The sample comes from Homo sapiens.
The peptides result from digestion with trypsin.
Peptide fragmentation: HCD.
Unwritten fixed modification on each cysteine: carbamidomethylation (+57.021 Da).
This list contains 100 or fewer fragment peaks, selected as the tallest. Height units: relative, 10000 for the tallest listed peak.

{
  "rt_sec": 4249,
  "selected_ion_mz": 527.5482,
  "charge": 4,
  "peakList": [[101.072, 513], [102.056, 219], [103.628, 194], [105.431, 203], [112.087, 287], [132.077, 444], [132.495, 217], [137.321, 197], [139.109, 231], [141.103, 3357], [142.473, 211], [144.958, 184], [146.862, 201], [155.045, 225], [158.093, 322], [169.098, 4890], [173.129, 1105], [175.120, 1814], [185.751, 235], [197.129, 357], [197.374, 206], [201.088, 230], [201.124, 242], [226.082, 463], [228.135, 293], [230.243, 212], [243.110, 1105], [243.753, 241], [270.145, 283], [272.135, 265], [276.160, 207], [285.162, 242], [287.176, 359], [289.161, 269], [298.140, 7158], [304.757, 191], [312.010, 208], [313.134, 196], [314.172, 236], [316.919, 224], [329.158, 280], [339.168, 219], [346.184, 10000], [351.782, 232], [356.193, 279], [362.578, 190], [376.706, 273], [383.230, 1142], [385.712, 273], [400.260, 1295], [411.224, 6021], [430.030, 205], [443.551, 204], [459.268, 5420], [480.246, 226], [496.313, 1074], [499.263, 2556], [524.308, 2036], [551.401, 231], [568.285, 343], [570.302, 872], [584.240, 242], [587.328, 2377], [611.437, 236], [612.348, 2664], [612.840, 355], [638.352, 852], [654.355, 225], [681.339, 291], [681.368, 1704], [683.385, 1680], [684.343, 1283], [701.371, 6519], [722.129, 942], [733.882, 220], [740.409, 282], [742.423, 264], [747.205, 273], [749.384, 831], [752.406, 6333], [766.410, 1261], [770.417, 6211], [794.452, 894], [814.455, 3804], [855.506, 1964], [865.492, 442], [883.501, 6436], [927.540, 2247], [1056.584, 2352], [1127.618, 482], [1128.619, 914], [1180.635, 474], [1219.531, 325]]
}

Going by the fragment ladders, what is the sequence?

Precursor m/z 527.5482 at 4+ works out to 2106.164 Da neutral mass.

The y-ion series, read from the C-terminus, with a start of 19.018 (water plus a proton):
y1 175.120: +156.102 = R
y2 289.161: +114.041 = N
y3 346.184: +57.023 = G
y4 459.268: +113.084 = L/I
y5 587.328: +128.060 = Q
y6 701.371: +114.043 = N
y7 814.455: +113.084 = L/I
y8 927.540: +113.085 = L/I
y9 1056.584: +129.044 = E
y10 1127.618: +71.034 = A
Whole peptide (MH+) minus the last y ion: 979.55 = an unassigned stretch

The b ladder begins at 1.007 (a proton) and is read from the N-terminus:
b ion 499.263: +498.256 = an unassigned stretch
b ion 612.348: +113.085 = L/I
b ion 683.385: +71.037 = A
b ion 770.417: +87.032 = S
b ion 883.501: +113.084 = L/I
b ion 1180.635: +297.134 = an unassigned stretch

From b 883.501, y 1127.618 and the neutral mass: 97.06 = P

From these steps alone: {498.256}LASLPAELLNQLGNR. Each L may be isoleucine.

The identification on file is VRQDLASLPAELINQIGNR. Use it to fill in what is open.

The gap of 498.256 is VRQD, calculated 498.255.
Whole peptide: calculated 2106.155 Da, measured 2106.164.

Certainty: very strong, 99%
Peak labels: 101.07 Imm-Q | 102.06 Imm-E | 112.09 Imm-R-NH3 | 141.10 int(PA-CO) | 158.09 y1-NH3 | 169.10 int(PA) | 173.13 int(SL-CO) | 175.12 y1 | 201.09 int(AE) | 201.12 int(SL) | 228.14 int(IN) | 243.11 int(NQ) | 272.14 y2-NH3 | 289.16 y2 | 298.14 int(PAE) | 314.17 int(AEL) | 329.16 y3-NH3 | 346.18 y3 | 356.19 int(INQ) | 376.71 b7-H2O++ | 385.71 b7++ | 411.22 int(LPAE) | 459.27 y4 | 499.26 b4 | 524.31 int(PAELI) | 570.30 y5-NH3 | 587.33 y5 | 612.35 b5 | 612.84 y11++ | 638.35 b12-H2O++ | 683.39 b6 | 684.34 y6-NH3 | 701.37 y6 | 742.42 a7 | 752.41 b7-H2O | 770.42 b7 | 814.46 y7 | 855.51 a8 | 865.49 b8-H2O | 883.50 b8 | 927.54 y8 | 1056.58 y9 | 1127.62 y10 | 1180.64 b11